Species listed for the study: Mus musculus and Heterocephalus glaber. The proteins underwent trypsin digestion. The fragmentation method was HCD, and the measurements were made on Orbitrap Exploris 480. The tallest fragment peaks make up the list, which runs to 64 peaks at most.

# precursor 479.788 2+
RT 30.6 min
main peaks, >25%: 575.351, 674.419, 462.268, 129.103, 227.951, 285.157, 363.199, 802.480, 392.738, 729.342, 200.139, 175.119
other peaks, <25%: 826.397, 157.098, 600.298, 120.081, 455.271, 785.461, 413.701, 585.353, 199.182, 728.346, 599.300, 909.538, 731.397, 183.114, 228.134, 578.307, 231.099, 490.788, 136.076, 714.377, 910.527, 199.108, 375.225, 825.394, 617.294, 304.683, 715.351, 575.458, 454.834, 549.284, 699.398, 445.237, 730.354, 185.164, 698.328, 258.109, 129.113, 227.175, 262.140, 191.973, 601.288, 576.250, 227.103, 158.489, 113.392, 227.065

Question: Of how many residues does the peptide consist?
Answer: The peptide has 9 residues.

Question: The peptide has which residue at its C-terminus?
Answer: R, that is, arginine.

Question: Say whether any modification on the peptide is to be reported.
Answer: Nope.

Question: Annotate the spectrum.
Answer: 175.119: y1, 363.199: y3, 462.268: y4, 575.351: y5, 674.419: y6, 802.480: y7, 157.098: b2, 285.157: b3, 445.237: y4-NH3, 392.738: y7-H2O^2, 129.103: a2, 200.139: internal VQ-CO, 228.134: internal VQ, 129.113: immonium R

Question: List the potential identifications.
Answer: GVQVLVSTR 0.99

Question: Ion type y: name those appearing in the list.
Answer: y1, y3, y4, y5, y6 and y7.

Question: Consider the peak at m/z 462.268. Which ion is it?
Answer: The peak at m/z 462.268 comes from y4, that is, the last 4 residues (VSTR), charge 1+.